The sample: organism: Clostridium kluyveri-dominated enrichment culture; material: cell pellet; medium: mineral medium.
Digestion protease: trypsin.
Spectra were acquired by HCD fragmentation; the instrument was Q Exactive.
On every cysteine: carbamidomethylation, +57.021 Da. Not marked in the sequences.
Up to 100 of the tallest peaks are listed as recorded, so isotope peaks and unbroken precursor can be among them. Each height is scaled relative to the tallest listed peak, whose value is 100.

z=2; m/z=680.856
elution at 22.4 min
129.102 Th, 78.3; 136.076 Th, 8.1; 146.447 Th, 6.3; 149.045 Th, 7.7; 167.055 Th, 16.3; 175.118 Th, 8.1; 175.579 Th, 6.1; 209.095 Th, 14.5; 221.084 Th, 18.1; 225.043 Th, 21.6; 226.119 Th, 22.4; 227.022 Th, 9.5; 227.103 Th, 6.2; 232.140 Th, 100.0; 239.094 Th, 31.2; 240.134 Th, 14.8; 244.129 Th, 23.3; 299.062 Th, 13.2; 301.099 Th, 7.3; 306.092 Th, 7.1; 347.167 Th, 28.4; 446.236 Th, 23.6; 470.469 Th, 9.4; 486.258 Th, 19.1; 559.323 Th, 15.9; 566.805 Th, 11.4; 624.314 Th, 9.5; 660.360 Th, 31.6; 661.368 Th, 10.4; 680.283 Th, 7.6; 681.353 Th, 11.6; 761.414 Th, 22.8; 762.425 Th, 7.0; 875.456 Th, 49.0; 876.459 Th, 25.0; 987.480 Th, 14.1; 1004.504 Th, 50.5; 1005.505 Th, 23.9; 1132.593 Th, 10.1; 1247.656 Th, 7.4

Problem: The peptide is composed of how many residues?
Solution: Number of residues: 12.

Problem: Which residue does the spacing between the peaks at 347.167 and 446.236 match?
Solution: The residue mass of valine (V) is 99.068, which matches the gap of 99.069.

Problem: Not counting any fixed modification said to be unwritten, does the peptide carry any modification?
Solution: Yep: deamidation on N10.

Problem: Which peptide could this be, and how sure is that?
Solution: IDKENTTIVN[+0.9840]GR - confident

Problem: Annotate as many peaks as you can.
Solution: y1 175.118 | y2 232.140 | int(DK) 244.129 | y3 347.167 | y4 446.236 | b4 486.258 | y5 559.323 | y10^2 566.805 | y11^2 624.314 | y6 660.360 | y6 iso1 661.368 | y7 761.414 | y8 875.456 | y8 iso1 876.459 | y9-NH3 987.480 | y9 1004.504 | y9 iso1 1005.505 | y10 1132.593

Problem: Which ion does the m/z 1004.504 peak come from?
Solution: Peak at m/z 1004.504, assigned y9: the last 9 residues (ENTTIVNGR), charge 1+.

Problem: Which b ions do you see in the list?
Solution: b4.

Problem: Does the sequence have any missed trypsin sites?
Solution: 1, on the C-terminal side of K3.

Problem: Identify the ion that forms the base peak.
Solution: The ion y2 gives the peak at m/z 232.140; it corresponds to the last 2 residues (GR), charge 1+.